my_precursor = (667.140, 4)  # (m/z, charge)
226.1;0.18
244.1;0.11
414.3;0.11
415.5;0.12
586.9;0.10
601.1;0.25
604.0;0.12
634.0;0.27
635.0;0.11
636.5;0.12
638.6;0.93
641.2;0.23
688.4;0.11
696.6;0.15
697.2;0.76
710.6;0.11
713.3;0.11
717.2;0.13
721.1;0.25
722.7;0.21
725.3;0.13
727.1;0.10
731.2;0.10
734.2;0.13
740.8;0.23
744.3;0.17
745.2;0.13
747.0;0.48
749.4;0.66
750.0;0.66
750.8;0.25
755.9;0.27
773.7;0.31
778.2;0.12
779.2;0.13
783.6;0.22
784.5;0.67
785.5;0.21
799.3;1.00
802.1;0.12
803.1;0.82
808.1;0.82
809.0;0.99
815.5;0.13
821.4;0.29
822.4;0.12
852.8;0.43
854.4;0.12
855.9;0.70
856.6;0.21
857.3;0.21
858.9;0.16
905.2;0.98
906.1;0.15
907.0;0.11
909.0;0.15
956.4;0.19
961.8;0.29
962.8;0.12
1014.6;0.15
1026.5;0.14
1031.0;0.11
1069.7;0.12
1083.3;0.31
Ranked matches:
1. DKASVNEIVLVGGSTRIPRVQKLVS, probability 99%
Molecular formula: C116H205N35O36
Calculated monoisotopic mass: 2664.5286 Da
Bond coverage: 13 of 24
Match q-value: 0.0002
Order not fixed by the main ion series: D1-K2, S4-V5, G13-P18, R19-L23
Fragment annotation:
415.5  y7++
721.1  y13++
749.4  y14++ +G
799.3  y15++ +V
855.9  y16++ +L
905.2  y17++ +V
961.8  y18++ +I
1026.5  y19++ +E
1083.3  y20++ +N
722.7  y20+++
784.5  y22+++ +SV
808.1  y23+++ +A
244.1  b2 +DK
744.3  b7
857.3  b8 +I
956.4  b9 +V
1069.7  b10 +L
821.4  b23+++
854.4  b24+++ +V
226.1  b2-H2O

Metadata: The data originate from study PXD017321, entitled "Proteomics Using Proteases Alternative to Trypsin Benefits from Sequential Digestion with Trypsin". Taxon: Schizosaccharomyces pombe OY26. Conditions of this sample: strain: oy26; material: whole cell lysate; extract: in-gel digest with AspN. Peptides were produced with Asp-N as the protease. MS/MS on LTQ Orbitrap Elite, fragmentation by CID. The fragment scans are low resolution (about ±0.5 m/z).